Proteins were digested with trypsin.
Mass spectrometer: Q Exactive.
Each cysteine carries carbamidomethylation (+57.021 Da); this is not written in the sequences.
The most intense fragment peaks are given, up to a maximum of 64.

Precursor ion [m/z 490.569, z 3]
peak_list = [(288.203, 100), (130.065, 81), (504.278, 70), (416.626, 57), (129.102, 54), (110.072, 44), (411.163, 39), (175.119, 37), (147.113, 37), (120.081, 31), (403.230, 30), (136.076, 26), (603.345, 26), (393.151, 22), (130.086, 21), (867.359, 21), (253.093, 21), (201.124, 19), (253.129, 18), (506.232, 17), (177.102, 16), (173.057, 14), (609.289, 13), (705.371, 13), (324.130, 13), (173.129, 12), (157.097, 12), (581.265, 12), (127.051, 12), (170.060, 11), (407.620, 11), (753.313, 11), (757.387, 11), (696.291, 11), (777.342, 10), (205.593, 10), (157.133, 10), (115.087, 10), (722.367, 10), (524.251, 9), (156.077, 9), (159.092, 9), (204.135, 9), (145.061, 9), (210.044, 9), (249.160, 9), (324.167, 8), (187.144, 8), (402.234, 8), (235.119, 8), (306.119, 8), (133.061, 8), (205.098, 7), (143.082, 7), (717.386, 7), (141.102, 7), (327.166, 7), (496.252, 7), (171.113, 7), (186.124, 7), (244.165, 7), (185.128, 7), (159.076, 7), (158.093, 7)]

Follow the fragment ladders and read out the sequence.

From precursor m/z 490.569 and charge 3+, the neutral mass comes to 1468.685 Da.

Starting from water plus a proton (19.018), the y series reads from the C-terminus:
y1 175.119: +156.101 = R
y2 288.203: +113.084 = L/I
y3 403.230: +115.027 = D
y4 504.278: +101.048 = T
y5 603.345: +99.067 = V
y6 717.386: +114.041 = N
Subtract the last y ion from the whole peptide (MH+): 752.31 = a gap of unknown composition

b fragments, read from the N-terminus, starting with one proton (1.007):
b2 253.093: +252.086 = a mass that would fit D + H
b3 324.130: +71.037 = A
b4 411.163: +87.033 = S
b5 524.251: +113.088 = L/I
b6 581.265: +57.014 = G
b7 696.291: +115.026 = D
b8 753.313: +57.022 = G
b9 867.359: +114.046 = N

These steps get as far as <252.086>ASLGDGNVTDLR, leaving the gaps open. L stands for leucine or isoleucine, which have the same mass.

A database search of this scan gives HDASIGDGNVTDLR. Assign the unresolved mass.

HD weighs 252.086, for the gap of 252.086.
Its calculated mass is 1468.691 Da, and the precursor gives 1468.685.

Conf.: near certain, 99%
Fragment annotation: 175.119 (y1); 288.203 (y2); 403.230 (y3); 504.278 (y4); 603.345 (y5); 717.386 (y6); 253.093 (b2); 127.051 (b2++); 324.130 (b3); 411.163 (b4); 524.251 (b5); 581.265 (b6); 696.291 (b7); 753.313 (b8); 867.359 (b9); 158.093 (y1-NH3); 757.387 (y7-NH3); 306.119 (b3-H2O); 393.151 (b4-H2O); 506.232 (b5-H2O); 496.252 (a5); 145.061 (int(GD-CO)); 159.076 (int(AS)); 171.113 (int(IG)); 173.057 (int(GD)); 173.129 (int(SI-CO)); 201.124 (int(SI)); 110.072 (immonium H)